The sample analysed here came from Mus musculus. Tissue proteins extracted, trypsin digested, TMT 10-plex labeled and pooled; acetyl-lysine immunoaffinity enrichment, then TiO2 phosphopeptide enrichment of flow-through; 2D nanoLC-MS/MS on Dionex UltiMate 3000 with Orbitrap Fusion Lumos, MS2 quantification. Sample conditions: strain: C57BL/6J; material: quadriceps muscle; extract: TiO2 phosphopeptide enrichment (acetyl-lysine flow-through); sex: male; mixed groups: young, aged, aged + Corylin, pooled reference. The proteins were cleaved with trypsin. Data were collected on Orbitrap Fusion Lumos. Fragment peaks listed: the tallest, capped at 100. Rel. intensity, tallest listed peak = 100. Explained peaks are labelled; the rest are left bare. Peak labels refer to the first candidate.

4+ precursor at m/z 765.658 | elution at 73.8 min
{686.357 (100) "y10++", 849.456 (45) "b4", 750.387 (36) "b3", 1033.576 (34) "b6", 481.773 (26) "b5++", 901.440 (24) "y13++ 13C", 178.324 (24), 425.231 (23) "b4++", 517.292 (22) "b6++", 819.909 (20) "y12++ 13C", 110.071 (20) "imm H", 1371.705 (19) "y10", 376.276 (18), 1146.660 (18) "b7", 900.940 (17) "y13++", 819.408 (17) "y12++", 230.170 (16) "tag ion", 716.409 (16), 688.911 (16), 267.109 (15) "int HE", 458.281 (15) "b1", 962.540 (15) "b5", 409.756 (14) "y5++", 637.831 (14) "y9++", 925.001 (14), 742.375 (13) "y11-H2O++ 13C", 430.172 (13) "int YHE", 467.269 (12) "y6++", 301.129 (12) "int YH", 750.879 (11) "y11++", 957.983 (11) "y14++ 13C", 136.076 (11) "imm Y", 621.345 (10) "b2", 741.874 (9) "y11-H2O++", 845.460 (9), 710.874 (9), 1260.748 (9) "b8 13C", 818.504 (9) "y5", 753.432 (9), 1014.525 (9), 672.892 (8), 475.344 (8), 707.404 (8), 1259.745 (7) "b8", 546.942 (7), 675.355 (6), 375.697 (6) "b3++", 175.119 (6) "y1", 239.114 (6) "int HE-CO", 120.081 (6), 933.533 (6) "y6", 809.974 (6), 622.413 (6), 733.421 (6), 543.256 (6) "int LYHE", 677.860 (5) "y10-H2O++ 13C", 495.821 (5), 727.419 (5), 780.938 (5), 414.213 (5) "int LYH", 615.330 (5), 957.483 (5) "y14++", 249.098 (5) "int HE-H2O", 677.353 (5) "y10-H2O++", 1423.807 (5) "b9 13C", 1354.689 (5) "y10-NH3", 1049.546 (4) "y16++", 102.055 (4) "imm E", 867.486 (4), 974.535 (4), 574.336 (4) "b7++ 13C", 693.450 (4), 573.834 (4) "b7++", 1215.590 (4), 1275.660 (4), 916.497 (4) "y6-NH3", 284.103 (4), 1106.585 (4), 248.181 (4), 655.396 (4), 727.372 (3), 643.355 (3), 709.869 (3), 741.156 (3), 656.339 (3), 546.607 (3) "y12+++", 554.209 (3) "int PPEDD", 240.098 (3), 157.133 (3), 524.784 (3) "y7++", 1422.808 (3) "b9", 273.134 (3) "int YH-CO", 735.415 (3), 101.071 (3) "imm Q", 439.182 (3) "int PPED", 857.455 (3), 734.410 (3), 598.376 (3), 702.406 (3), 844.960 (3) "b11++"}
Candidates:
#1 (+229.16)-K(+100.02)YEVLALLYHEPPEDDK(+229.16)ASQR, fairly confident, 90%
Share of listed intensity explained: 73% | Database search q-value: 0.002 | Species: Mus musculus | Order taken from the database: P13-E14, K17-Q20